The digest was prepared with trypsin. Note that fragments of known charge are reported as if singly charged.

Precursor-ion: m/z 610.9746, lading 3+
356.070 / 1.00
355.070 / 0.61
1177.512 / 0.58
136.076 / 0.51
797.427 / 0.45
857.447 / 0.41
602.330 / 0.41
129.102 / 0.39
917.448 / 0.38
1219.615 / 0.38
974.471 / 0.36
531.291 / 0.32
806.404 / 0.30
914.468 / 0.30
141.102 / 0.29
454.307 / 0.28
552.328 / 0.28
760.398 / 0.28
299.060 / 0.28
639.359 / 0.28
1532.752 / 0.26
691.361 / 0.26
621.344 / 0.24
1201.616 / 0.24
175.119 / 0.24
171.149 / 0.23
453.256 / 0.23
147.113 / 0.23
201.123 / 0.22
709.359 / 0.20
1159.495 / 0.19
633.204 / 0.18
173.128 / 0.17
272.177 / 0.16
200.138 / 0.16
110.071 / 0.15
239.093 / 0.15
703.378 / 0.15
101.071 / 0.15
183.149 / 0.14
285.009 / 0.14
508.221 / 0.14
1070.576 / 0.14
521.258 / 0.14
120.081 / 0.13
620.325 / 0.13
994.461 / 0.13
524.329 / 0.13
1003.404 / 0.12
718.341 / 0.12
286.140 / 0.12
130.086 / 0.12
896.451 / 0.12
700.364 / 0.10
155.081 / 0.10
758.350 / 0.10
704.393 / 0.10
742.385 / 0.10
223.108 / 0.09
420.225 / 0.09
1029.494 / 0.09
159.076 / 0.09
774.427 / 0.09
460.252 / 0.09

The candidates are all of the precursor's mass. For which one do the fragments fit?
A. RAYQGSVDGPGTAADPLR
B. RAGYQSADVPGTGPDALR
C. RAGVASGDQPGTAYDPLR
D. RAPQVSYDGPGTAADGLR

Final answer: D, RAPQVSYDGPGTAADGLR.

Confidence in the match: 99%
Fragment assignments:
ion	m/z
immonium Y	136.076
y9	857.447
y6	602.330
b8	917.448
b9	974.471
y5	531.291
y10	914.468
b5	552.328
y8	760.398
b6	639.359
b6-H2O	621.344
y1	175.119
b4	453.256
y7	703.378
immonium Q	101.071
a5	524.329
internal DGL	286.140
y10-H2O	896.451
y8-H2O	742.385
y9-H2O++	420.225
y11	1029.494
y4	460.252